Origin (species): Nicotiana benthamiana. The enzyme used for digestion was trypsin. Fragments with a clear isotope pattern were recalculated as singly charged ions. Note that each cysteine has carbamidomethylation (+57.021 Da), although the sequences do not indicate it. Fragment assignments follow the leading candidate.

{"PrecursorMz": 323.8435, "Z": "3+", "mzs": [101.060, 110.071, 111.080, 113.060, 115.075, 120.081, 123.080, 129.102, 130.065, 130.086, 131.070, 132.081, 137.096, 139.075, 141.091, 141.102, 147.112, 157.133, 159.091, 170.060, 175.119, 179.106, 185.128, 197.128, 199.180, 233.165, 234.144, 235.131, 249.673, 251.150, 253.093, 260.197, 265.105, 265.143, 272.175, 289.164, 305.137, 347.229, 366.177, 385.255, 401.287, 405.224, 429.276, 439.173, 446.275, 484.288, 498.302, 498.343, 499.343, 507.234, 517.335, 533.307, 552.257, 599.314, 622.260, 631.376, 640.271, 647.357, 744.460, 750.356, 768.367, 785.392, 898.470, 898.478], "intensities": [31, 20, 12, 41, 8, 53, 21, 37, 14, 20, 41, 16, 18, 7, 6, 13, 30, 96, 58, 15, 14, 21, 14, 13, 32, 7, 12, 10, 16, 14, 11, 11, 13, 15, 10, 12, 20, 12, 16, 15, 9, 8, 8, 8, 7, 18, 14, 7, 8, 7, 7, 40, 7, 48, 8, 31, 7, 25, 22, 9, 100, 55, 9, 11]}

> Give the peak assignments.
y1 +K = 147.112, y2 +S = 234.144, y3 +L = 347.229, y4 +H = 484.288, y5 +D = 599.314, y6 +W = 785.392, y7 +L = 898.478, b2 +AL = 185.128, y1-H2O = 129.102, y1-NH3 = 130.086, y6-NH3 = 768.367, a2 = 157.133, DHL internal = 366.177, WDH internal = 439.173, LWDH internal = 552.257, H immonium = 110.071, W immonium = 159.091

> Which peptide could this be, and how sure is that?
ALWDHLSK
Certainty: 0.99
Alternative assignments: n/a

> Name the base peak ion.
The peak at m/z 768.367 is the ion y6-NH3, which here means the last 6 residues (WDHLSK), charge 1+ after loss of ammonia.

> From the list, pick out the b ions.
b2.

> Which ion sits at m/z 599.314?
m/z: 599.314 | Ion: y5 | Description: the last 5 residues (DHLSK), charge 1+